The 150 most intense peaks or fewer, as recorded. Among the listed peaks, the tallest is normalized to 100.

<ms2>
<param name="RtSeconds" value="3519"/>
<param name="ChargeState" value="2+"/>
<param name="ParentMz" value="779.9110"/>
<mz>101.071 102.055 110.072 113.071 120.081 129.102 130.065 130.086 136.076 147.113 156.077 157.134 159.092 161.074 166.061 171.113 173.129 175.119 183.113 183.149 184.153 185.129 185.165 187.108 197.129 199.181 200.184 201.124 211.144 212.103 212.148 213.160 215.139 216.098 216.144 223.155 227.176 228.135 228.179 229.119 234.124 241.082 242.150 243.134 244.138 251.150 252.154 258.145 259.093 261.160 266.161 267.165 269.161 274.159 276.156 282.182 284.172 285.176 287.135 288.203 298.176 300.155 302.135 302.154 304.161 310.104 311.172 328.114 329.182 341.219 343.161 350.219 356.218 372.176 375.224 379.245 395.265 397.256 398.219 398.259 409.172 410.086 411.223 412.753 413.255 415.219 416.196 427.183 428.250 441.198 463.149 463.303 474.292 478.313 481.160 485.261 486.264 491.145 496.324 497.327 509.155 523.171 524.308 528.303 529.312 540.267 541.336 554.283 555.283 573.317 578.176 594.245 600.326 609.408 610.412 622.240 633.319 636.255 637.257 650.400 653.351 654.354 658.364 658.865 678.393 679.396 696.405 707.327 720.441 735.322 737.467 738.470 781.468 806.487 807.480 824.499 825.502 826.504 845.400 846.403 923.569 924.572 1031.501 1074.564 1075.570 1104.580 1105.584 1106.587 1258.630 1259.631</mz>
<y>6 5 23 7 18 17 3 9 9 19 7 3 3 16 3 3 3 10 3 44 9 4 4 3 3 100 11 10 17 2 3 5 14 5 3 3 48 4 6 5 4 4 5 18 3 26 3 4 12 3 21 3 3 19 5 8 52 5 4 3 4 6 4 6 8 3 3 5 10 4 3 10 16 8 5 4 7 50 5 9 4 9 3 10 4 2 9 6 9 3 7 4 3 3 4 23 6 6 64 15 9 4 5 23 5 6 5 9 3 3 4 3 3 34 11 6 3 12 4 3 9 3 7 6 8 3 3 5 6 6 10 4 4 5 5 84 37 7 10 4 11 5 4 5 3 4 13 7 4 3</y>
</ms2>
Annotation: 199.181 [a2], 824.499 [y7], 496.324 [y4], 284.172 [y2], 397.256 [y3], 227.176 [b2], 825.502 [y7 iso1], 609.408 [y5], 251.150 [LH internal], 110.072 [imm H], 485.261 [b4], 266.161 [y2-H2O], 147.113 [y1], 243.134 [IE internal], 129.102 [y1-H2O], 356.218 [b3], 497.327 [y4 iso1], 215.139 [IE-CO internal], 636.255 [b5], 259.093 [EE internal], 200.184 [a2 iso1], 610.412 [y5 iso1], 923.569 [y8], 737.467 [y6], 329.182 [SQI internal], 350.219 [VLH internal], 412.753 [y7^2], 509.155 [EEC[+47.9847]V internal], 428.250 [VSQI internal], 398.259 [y3 iso1], 130.086 [y1-NH3], 410.086 [EEC[+47.9847] internal], 372.176 [IEE internal], 826.504 [y7 iso2], 735.322 [b6], 101.071 [imm Q], 720.441 [y6-NH3], 228.179 [b2 iso1], 486.264 [b4 iso1], 216.098 [SQ internal], 924.572 [y8 iso1], 806.487 [y7-H2O], 213.160 [IV internal], 102.055 [imm E], 285.176 [y2 iso1], 242.150 [QI internal], 707.327 [a6], 807.480 [y7-NH3], 1074.564 [y9], 241.082 [EE-H2O internal], 379.245 [y3-H2O], 1258.630 [b11-NH3], 523.171 [IEEC[+47.9847] internal], 738.470 [y6 iso1], 413.255 [y7^2 iso1], 185.165 [IV-CO internal], 637.257 [b5 iso1], 463.303 [IVLH internal], 341.219 [QIV internal], 187.108 [VS internal], 223.155 [LH-CO internal], 478.313 [y4-H2O], 252.154 [LH internal iso1], 311.172 [SQI-H2O internal], 216.144 [IE-CO internal iso1], 1075.570 [y9 iso1], 267.165 [y2-H2O iso1], 1259.631 [b11-NH3 iso1], 244.138 [IE internal iso1]
Suggested sequence: LIEEC[+47.9847]VSQIVLHK
Match probability: 0.90
Modified residues: trioxidation on C5
Monoisotopic mass: 1557.8072 Da
Explained intensity: 66%
Taxon: Mus musculus
Neutral mass: 1557.807 Da

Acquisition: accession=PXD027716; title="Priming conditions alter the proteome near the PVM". The sample under study is from Mus musculus. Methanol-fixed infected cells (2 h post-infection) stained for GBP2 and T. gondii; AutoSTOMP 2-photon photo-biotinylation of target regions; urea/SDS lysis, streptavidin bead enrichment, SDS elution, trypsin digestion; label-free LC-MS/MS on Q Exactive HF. enzyme=trypsin. Instrument: Q Exactive HF (fragmentation by HCD).